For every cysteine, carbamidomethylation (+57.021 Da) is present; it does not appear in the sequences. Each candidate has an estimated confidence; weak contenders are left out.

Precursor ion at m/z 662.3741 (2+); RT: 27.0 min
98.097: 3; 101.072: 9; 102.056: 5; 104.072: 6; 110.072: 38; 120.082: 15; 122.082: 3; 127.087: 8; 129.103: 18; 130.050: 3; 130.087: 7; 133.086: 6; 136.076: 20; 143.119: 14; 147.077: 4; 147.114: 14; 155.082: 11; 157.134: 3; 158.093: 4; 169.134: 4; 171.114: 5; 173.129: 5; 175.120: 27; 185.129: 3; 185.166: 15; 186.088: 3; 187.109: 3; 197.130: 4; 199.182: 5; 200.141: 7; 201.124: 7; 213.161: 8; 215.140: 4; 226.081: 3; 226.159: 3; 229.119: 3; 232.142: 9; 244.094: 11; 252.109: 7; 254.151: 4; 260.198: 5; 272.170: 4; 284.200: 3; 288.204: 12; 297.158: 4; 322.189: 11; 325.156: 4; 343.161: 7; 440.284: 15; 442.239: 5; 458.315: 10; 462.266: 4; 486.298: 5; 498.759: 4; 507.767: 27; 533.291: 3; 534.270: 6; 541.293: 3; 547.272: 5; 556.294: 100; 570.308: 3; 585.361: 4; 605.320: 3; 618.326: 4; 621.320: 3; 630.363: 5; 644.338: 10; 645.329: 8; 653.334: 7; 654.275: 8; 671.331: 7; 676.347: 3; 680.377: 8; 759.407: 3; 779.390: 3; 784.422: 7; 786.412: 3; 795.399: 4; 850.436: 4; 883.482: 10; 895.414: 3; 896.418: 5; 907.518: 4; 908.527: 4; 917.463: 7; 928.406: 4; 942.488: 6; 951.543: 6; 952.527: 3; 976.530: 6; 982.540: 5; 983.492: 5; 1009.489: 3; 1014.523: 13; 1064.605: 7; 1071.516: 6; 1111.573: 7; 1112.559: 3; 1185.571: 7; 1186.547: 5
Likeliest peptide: VLPPGTEGDIGIR (confidence 99%)
PTMs: none
Calculated monoisotopic mass: 1322.7194 Da
Error: +10.7 ppm
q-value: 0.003
Specificity: one end was not made by the enzyme
Assigned peaks:
175.120 → y1
288.204 → y2
458.315 → y4
630.363 → y6
759.407 → y7
917.463 → y9
1014.523 → y10
507.767 → y10^2
1111.573 → y11
556.294 → y11^2
213.161 → b2
158.093 → y1-NH3
498.759 → y10-H2O^2
185.166 → a2
284.200 → internal IGI
343.161 → internal GDIG
102.056 → Imm-E

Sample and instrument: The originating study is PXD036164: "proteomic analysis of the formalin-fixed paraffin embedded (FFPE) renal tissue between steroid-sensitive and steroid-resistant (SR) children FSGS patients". The sample was prepared from Homo sapiens. Conditions of this sample: material: kidney biopsy, formalin-fixed paraffin-embedded; clinical group: focal segmental glomerulosclerosis (children). Digestion was done with trypsin. The spectra come from Q Exactive HF, and fragmentation was by HCD.